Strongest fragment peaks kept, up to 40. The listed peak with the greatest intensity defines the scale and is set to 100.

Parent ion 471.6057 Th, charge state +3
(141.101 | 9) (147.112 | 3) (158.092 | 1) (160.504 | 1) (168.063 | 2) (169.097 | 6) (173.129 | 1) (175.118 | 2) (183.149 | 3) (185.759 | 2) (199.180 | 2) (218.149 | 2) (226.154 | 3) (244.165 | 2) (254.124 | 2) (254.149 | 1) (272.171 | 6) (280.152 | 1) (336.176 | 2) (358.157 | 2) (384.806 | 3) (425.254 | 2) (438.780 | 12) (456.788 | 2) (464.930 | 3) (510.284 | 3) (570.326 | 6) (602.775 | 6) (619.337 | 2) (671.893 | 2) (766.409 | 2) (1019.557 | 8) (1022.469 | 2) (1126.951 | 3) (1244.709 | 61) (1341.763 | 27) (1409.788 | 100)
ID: APPKPRPPPEQAK - confident
Mods: none; Elemental formula: C64H105N19O17; Mass error: +1.2 ppm; Cleavages seen: 6 of 12; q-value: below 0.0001; Source protein: Probable helicase with zinc finger domain (HELZ, P42694)
Fragment matches:
| m/z | ion |
|---|---|
| 147.11 | y1 |
| 218.15 | y2 |
| 766.41 | y7 |
| 1019.56 | y9 |
| 510.28 | y9(2+) |
| 1244.71 | y11 |
| 1341.76 | y12 |
| 169.10 | b2 |
| 141.10 | a2 |
| 226.15 | PK internal |

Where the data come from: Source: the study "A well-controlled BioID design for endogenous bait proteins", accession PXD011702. The sample material stems from Homo sapiens. The sample: strain: HCT116; material: cells; treatment: doxorubicin and biotin; dose: doxorubicin 1 µM; biotin 50 µM; time: 24 h; medium: McCoy's 5A with dialyzed FBS; extract: streptavidin enrichment of biotinylated proteins. The enzyme used for digestion was trypsin. The mass spectrometer used for acquisition was Q Exactive. These are deconvoluted peaks, so an ion of higher charge, the precursor included, can appear at its 1+ m/z.